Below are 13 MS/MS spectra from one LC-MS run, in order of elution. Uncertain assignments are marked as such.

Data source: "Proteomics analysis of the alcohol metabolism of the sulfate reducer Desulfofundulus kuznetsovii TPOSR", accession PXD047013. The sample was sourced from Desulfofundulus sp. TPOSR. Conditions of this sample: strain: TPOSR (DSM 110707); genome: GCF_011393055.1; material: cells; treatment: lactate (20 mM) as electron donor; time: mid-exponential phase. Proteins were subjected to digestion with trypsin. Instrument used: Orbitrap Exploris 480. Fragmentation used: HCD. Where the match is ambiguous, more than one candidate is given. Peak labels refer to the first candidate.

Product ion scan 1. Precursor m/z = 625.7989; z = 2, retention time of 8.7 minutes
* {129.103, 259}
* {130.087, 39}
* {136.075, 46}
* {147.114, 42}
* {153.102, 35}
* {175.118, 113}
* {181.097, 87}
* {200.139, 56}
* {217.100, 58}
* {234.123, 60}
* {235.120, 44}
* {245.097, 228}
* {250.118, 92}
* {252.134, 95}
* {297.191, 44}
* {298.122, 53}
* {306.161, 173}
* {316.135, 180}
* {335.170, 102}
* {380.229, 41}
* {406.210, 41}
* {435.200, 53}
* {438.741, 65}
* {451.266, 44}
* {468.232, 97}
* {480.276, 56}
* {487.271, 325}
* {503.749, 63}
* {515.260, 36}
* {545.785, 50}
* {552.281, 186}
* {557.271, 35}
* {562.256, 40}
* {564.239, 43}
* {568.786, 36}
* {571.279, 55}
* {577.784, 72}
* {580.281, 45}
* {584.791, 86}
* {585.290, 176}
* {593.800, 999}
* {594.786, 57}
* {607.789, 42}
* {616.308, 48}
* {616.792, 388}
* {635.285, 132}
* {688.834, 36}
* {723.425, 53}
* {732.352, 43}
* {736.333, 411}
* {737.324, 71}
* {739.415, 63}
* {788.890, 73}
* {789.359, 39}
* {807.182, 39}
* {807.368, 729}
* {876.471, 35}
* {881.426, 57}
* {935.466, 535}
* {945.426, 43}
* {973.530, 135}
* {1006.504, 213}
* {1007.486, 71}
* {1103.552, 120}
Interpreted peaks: no assignments
Proposed peptide: unidentified

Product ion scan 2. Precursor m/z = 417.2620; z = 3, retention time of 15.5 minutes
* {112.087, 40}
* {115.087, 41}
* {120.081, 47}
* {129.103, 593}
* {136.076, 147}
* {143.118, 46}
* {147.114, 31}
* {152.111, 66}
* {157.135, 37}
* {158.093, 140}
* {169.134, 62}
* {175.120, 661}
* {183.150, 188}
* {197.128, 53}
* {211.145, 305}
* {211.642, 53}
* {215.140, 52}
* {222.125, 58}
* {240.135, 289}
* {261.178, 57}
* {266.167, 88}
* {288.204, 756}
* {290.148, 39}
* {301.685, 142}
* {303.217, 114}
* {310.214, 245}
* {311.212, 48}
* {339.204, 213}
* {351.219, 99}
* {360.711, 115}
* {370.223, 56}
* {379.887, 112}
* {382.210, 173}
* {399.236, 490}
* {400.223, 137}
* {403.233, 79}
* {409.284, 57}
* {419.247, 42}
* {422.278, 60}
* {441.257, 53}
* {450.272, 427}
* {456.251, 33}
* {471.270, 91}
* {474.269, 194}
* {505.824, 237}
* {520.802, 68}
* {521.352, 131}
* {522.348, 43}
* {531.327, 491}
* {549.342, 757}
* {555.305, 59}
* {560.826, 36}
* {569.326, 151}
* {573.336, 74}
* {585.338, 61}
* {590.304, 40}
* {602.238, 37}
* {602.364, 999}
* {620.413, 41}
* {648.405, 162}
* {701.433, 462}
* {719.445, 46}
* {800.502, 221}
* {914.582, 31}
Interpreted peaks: 112.087 imm(R-NH3); 129.103 y1-H2O; 147.114 y1; 152.111 y2(2+); 183.150 int PL-CO; 211.145 int PL; 222.125 b2-H2O; 240.135 b2; 266.167 y4(2+); 301.685 y5(2+); 303.217 y2; 310.214 int PLV; 351.219 y6(2+); 409.284 int PLVV; 422.278 a4; 450.272 b4; 505.824 y9(2+); 531.327 y4; 549.342 b5; 585.338 y5-NH3; 602.364 y5; 620.413 a6; 648.405 b6; 701.433 y6; 719.445 b7; 800.502 y7
Proposed peptide: (-18.01)-EKPLVVALDRK
How sure: 0.70

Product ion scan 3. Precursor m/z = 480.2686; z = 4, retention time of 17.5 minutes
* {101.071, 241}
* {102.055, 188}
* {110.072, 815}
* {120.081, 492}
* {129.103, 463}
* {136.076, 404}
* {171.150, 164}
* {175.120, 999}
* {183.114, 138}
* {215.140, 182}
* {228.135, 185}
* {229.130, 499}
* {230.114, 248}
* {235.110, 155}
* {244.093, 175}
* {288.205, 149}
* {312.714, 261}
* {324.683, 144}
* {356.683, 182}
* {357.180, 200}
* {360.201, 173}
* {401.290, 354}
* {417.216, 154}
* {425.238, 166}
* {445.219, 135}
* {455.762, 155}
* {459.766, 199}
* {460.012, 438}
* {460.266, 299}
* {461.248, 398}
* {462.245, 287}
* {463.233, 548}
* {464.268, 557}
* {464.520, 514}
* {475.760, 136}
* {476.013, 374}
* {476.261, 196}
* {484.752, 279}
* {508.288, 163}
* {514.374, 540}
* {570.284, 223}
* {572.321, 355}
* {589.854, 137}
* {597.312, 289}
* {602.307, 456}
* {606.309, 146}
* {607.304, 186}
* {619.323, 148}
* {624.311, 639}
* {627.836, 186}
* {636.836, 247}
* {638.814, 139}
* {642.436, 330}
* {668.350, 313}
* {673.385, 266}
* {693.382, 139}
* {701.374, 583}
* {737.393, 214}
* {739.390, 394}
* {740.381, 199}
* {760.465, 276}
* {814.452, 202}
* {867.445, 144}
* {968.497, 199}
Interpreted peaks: 101.071 imm(Q); 102.055 imm(E); 110.072 imm(H); 175.120 y1; 288.205 y2; 401.290 y3; 464.268 parent-CH4SO(4+); 464.520 parent-CH4SO(4+) M+1; 475.760 parent-H2O(4+); 476.013 parent-NH3(4+); 476.261 parent-NH3(4+) M+1; 514.374 y4; 570.284 b10(2+); 589.854 y10(2+); 638.814 b11(2+); 642.436 y5
Proposed peptide: GREIM(+15.99)HTQLGHQLLLR
How sure: 0.30
Runners-up: GREIMH(+15.99)TQLGHQLLLR, probability 0.10
These differ only in where the modification sits.

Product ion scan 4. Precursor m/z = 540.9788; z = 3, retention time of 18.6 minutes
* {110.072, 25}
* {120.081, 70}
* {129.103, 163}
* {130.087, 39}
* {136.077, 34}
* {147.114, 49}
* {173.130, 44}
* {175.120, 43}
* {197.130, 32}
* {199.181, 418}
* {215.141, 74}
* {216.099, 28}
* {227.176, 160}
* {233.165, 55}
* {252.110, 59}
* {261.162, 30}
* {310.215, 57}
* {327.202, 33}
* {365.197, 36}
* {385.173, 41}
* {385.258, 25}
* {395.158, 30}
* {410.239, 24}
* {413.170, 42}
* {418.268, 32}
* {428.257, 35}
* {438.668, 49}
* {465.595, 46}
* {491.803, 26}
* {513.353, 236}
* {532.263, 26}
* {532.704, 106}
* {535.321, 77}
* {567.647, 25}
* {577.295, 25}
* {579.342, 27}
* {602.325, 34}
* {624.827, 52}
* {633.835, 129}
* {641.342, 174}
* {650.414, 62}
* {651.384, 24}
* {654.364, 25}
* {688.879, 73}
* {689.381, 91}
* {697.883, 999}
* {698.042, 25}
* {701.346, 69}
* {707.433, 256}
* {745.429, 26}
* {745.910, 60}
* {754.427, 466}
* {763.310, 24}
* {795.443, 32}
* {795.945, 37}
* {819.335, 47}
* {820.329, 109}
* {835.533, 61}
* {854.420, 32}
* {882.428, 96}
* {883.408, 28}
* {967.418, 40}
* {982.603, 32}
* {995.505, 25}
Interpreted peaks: 110.072 imm(H); 120.081 imm(F); 129.103 y1-H2O; 130.087 y1-NH3; 147.114 y1; 199.181 a2; 227.176 b2; 413.170 int LDD(-18.01)S; 418.268 y7(2+); 465.595 y12(3+); 491.803 y8(2+); 513.353 y4; 535.321 y9(2+); 641.342 y11(2+); 650.414 y5; 688.879 y12-H2O(2+); 689.381 y12-H2O(2+) M+1; 697.883 y12(2+); 707.433 y6; 745.429 y13-H2O(2+); 745.910 y13-NH3(2+); 754.427 y13(2+); 835.533 y7; 982.603 y8
Proposed peptide: ILLDD(-18.01)SFKGHPLRK
How sure: 0.45
Runners-up: ILLD(-18.01)DSFKGHPLRK, probability 0.45
These differ only in where the modification sits.

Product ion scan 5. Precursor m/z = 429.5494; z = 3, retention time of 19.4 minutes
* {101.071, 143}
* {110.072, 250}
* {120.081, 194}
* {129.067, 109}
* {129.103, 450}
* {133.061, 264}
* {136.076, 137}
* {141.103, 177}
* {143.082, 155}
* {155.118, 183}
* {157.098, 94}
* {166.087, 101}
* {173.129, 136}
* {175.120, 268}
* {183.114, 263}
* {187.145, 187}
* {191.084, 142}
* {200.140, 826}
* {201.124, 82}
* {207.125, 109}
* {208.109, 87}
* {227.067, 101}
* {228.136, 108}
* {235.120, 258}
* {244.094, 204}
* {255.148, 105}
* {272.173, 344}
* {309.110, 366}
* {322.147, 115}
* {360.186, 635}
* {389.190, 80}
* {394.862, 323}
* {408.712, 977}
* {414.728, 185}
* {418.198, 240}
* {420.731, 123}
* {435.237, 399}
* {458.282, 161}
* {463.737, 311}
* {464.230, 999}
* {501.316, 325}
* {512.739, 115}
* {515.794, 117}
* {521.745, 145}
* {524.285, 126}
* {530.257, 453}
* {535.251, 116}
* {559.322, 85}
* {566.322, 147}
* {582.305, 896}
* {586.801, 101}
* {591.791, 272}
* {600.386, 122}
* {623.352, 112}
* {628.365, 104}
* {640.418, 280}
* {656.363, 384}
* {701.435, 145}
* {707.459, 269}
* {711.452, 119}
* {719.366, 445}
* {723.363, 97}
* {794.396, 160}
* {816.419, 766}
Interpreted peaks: 101.071 imm(Q); 110.072 imm(H); 120.081 imm(F); 136.076 imm(Y); 175.120 y1; 200.140 a2; 207.125 int PH-CO; 228.136 b2; 235.120 int PH; 244.094 int DQ; 255.148 y2-NH3; 272.173 y2; 360.186 y5(2+); 408.712 y6(2+); 435.237 y3; 464.230 y7-NH3(2+); 521.745 y8-NH3(2+); 530.257 y8(2+); 582.305 y4; 586.801 y9(2+); 719.366 y5; 816.419 y6
Proposed peptide: NLDQPHFYPR
How sure: 0.99

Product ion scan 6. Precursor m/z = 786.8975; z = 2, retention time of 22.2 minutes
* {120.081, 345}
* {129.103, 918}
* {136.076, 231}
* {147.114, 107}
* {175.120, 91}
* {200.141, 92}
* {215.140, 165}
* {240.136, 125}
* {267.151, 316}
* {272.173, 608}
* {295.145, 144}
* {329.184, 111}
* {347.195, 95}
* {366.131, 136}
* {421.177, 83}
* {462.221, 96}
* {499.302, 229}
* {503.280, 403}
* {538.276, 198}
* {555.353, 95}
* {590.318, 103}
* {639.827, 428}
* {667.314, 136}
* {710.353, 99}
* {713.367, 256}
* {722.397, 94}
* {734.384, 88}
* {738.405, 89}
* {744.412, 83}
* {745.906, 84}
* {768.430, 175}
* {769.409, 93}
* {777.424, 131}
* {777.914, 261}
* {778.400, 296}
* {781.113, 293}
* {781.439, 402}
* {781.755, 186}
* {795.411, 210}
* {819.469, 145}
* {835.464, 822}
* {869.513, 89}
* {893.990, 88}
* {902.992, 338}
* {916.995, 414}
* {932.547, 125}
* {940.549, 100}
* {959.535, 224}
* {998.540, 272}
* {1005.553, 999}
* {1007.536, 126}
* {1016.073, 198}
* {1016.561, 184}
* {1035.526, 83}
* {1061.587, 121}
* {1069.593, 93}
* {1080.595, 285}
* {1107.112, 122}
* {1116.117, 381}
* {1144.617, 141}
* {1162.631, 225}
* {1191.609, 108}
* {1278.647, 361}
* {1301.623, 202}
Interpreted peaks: 120.081 imm(F); 175.120 y1; 267.151 a2; 272.173 y2; 295.145 b2; 503.280 y8(2+); 538.276 y4; 639.827 y11(2+); 667.314 y5; 713.367 y12(2+); 734.384 int PIKEHE; 795.411 y6; 1005.553 y8; 1035.526 b9; 1191.609 y10; 1278.647 y11; 1301.623 b11
Proposed peptide: FFSGEPIKEHEPR
How sure: 0.99

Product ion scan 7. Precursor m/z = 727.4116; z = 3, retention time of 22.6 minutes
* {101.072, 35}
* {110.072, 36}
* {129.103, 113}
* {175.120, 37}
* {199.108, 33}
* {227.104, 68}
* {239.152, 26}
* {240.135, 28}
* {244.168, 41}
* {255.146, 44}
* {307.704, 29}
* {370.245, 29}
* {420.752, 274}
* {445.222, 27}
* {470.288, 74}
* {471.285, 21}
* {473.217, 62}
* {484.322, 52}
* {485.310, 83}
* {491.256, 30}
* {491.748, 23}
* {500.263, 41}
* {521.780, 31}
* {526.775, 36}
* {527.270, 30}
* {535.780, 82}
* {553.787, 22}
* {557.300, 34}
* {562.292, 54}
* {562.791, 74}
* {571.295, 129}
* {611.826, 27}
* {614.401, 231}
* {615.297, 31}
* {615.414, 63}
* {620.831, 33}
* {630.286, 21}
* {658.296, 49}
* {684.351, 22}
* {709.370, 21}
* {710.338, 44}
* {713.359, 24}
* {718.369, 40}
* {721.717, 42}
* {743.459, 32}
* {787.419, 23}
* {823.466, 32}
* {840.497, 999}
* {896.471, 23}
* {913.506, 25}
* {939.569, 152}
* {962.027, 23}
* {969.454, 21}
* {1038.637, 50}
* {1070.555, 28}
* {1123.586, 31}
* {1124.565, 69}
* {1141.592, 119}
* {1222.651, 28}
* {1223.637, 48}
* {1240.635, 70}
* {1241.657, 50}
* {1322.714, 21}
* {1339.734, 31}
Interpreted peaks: 101.072 imm(Q); 175.120 y1; 199.108 int PT(+27.99)-CO; 227.104 int PT(+27.99); 307.704 y5(2+); 370.245 y3-NH3; 420.752 y7(2+); 470.288 y8(2+); 562.791 b11-H2O(2+); 614.401 y5; 743.459 y6; 823.466 y7-NH3; 840.497 y7; 939.569 y8; 1038.637 y9; 1124.565 b11-H2O; 1223.637 b12-H2O; 1241.657 b12; 1322.714 b13-H2O
Proposed peptide: AEGALQALKEMVVPT(+27.99)ARVLR
How sure: 0.35

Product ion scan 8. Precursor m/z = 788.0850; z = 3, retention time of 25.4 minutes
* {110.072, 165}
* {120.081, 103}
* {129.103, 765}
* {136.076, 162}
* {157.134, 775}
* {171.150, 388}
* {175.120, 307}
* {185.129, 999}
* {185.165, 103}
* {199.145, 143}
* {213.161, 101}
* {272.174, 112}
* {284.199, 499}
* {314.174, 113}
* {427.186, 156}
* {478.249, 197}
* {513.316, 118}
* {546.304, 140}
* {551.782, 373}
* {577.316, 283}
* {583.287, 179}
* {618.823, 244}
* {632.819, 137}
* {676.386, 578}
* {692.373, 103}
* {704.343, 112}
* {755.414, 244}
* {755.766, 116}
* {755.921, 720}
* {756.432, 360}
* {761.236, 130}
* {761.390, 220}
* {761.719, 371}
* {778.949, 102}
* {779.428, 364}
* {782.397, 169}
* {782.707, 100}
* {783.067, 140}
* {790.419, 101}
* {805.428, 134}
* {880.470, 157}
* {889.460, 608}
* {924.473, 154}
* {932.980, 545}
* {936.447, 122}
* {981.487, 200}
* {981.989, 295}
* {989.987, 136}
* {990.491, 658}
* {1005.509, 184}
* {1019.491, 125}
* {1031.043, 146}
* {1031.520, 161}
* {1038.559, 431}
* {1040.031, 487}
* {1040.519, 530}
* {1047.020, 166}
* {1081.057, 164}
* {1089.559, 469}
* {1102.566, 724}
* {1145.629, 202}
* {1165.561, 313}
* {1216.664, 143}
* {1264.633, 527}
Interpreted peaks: 120.081 imm(F); 129.103 y1-H2O; 157.134 a2; 171.150 int VV-CO; 185.129 b2; 185.165 int IV-CO; 199.145 int VV; 213.161 int IV; 284.199 b3; 314.174 int VVD; 676.386 y5; 779.428 b15(2+); 782.397 parent-NH3(3+); 790.419 y13(2+); 805.428 y6; 880.470 y15-H2O(2+); 889.460 y15(2+); 924.473 y16-NH3(2+); 932.980 y16(2+); 981.487 y17-H2O(2+); 981.989 y17-NH3(2+); 990.491 y17(2+); 1031.043 y18-H2O(2+); 1031.520 y18-NH3(2+); 1040.031 y18(2+); 1081.057 y19-NH3(2+); 1089.559 y19(2+); 1145.629 y9; 1216.664 y10
Proposed peptide: AIVVDSPTTFDAP(+15.99)VKEPERFK
How sure: 0.70

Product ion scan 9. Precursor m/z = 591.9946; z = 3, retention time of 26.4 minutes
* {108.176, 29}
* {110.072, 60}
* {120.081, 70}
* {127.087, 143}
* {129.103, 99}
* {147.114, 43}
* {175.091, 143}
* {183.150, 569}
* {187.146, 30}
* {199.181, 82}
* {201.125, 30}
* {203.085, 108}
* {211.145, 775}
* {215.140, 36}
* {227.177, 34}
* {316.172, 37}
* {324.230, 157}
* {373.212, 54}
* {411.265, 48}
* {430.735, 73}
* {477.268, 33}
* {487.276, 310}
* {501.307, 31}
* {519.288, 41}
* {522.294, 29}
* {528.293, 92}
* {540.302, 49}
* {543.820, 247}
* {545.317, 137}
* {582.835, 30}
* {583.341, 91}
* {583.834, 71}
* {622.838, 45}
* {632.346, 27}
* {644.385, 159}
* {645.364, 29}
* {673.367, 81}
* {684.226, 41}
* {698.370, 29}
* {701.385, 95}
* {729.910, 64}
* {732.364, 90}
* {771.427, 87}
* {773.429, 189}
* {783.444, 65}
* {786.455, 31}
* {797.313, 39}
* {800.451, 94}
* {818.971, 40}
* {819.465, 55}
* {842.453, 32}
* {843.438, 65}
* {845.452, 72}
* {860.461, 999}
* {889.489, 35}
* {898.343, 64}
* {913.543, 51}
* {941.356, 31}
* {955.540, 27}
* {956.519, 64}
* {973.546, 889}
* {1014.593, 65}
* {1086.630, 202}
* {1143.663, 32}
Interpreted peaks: 129.103 y1-H2O; 147.114 y1; 175.091 a2; 203.085 b2; 316.172 b3; 373.212 y3; 501.307 y4; 622.838 y11(2+); 673.367 y12(2+); 701.385 y6; 729.910 y13(2+); 786.455 y14(2+); 800.451 y7; 843.438 b8-H2O; 913.543 y8; 956.519 b9-H2O; 1014.593 y9
Proposed peptide: AMILTTETLVAEKPEK
How sure: 0.90

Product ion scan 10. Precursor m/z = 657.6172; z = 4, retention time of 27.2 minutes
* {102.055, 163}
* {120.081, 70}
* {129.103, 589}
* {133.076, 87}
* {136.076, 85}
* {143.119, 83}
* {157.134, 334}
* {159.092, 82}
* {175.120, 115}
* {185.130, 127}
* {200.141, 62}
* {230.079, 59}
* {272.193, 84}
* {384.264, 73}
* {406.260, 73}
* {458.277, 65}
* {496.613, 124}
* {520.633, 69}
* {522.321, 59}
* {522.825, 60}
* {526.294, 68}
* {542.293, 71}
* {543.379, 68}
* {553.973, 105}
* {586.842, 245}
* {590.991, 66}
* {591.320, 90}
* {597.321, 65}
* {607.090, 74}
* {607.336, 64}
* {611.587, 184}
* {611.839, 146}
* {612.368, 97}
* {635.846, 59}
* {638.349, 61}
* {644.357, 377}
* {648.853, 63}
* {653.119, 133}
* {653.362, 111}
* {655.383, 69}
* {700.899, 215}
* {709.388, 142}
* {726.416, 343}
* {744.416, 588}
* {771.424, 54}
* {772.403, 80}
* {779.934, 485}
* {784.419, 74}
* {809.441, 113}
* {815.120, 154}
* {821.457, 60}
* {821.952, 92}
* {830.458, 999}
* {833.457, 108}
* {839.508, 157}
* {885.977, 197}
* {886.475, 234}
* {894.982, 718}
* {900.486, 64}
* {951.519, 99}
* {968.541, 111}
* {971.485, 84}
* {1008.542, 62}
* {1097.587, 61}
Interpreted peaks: no assignments
Proposed peptide: unknown

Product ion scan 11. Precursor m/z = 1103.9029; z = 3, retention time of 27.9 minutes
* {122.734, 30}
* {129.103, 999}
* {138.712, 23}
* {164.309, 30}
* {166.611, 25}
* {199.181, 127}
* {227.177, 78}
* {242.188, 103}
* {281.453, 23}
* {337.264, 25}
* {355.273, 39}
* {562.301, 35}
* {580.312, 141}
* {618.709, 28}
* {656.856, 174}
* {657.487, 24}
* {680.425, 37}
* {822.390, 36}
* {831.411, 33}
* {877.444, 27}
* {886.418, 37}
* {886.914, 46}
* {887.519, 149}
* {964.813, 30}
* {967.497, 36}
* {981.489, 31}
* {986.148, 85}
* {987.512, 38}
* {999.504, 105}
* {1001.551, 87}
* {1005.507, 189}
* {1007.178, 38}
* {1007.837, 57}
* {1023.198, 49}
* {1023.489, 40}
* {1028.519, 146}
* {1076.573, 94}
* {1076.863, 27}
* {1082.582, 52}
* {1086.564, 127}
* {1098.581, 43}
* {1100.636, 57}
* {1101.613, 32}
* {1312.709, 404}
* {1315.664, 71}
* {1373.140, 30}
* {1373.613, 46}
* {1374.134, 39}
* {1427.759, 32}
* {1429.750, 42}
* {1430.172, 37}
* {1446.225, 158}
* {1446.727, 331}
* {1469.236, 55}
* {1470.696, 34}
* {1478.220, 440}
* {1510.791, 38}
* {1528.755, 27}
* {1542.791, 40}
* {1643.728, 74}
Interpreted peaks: no assignments
Proposed peptide: unidentified

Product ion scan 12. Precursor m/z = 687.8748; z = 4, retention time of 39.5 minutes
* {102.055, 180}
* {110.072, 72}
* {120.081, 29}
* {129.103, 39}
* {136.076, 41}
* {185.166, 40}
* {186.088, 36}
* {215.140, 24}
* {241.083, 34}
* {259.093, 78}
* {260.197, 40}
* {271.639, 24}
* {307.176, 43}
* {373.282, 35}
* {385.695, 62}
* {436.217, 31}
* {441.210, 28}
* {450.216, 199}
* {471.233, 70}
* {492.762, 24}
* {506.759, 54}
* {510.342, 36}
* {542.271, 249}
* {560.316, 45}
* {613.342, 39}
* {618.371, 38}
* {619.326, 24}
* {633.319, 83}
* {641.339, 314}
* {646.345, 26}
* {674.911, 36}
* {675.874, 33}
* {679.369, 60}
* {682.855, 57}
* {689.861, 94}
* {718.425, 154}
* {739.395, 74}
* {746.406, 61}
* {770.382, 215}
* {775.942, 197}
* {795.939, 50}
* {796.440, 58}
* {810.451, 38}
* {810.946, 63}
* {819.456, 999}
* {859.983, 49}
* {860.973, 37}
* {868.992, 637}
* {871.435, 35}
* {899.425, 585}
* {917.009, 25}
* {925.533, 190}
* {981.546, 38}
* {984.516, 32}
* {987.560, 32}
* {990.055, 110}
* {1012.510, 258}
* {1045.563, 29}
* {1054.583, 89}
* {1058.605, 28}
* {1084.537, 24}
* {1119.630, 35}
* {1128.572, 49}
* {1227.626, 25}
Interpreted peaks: 102.055 imm(E); 129.103 y1-H2O; 241.083 int EE-H2O; 259.093 int EE; 260.197 y2; 271.639 b5(2+); 373.282 y3; 385.695 b7(2+); 441.210 b8-H2O(2+); 450.216 b8(2+); 471.233 b4; 506.759 b9(2+); 542.271 b5; 613.342 a6; 641.339 b6; 770.382 b7; 810.451 y14-H2O(2+); 810.946 y14-NH3(2+); 819.456 y14(2+); 859.983 y15-H2O(2+); 868.992 y15(2+); 871.435 a8; 899.425 b8; 925.533 y16(2+); 981.546 y17-NH3(2+); 984.516 a9; 990.055 y17(2+); 1012.510 b9; 1045.563 y18-H2O(2+); 1054.583 y18(2+)
Proposed peptide: ARQDAVEELVND(-18.01)SLARQELQQLLK
How sure: 0.15
Runners-up: ARQDAVEELVNDS(-18.01)LARQELQQLLK, probability 0.15; ARQDAVEELVNDSLARQE(-18.01)LQQLLK, probability 0.10
These differ only in where the modification sits.

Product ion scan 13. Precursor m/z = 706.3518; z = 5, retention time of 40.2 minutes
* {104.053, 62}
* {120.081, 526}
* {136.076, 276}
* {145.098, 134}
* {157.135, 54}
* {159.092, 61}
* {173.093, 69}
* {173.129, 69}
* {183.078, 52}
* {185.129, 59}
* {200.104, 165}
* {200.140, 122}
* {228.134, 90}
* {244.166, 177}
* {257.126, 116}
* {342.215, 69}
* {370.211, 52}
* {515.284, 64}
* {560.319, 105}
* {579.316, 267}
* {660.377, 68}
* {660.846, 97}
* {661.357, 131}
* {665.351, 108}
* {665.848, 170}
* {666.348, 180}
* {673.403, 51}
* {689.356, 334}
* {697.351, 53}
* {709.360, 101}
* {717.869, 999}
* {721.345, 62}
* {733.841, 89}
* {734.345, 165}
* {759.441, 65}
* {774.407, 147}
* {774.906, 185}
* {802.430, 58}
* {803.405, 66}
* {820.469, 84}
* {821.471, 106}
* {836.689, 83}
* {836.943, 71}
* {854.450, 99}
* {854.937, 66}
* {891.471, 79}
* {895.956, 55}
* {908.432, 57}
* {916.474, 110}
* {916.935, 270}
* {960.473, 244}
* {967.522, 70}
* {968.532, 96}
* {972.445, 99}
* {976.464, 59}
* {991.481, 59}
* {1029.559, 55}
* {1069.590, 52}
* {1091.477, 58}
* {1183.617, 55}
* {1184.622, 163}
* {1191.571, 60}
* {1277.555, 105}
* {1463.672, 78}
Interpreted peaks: 120.081 imm(F); 136.076 imm(Y); 157.135 int AL-CO; 159.092 imm(W); 183.078 b2-NH3; 185.129 int AL; 200.104 b2; 200.140 int LN-CO; 228.134 int LN; 244.166 y2; 257.126 b3; 342.215 a4; 370.211 b4; 515.284 y9(2+); 579.316 y11(2+); 660.846 y12(2+); 689.356 y6; 709.360 y14-NH3(2+); 717.869 y14(2+); 774.407 y15(2+); 774.906 y15(2+) M+1; 802.430 y7; 908.432 b16-H2O(2+); 916.474 y8; 972.445 b9; 1029.559 y9
Proposed peptide: AQGIS(+27.99)VWDSQGREYLDFLGGYGALNLGHNHPK
How sure: 0.20
Runners-up: AQGISVWDS(+27.99)QGREYLDFLGGYGALNLGHNHPK, probability 0.20
These differ only in where the modification sits.